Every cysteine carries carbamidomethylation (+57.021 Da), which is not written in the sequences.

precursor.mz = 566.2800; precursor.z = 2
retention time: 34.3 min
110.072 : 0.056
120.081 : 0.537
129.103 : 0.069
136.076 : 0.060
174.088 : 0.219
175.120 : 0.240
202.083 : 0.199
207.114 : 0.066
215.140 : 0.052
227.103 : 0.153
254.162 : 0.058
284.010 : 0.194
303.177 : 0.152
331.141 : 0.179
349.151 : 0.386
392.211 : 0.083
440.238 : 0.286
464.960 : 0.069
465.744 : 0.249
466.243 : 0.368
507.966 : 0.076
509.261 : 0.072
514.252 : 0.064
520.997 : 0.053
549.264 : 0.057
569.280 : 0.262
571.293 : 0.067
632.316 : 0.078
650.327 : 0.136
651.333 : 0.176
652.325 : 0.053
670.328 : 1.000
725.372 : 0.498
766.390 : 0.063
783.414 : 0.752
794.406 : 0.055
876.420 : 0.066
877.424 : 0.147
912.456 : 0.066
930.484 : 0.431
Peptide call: NSFLTEHQR
Conf.: high, 90%
Modifications: none
Matched intensity: 67%
Bond coverage: 8 of 8
Measured neutral mass: 1130.545 Da
Ions assigned: 175.12 y1 | 303.18 y2 | 440.24 y3 | 569.28 y4 | 670.33 y5 | 783.41 y6 | 392.21 y6^2 | 930.48 y7 | 465.74 y7^2 | 509.26 y8^2 | 202.08 b2 | 349.15 b3 | 766.39 y6-17 | 331.14 b3-18 | 174.09 a2 | 215.14 internal-LT | 110.07 imm(H) | 120.08 imm(F)

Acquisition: The biological source of the sample is Homo sapiens. The spectra were recorded with HCD fragmentation.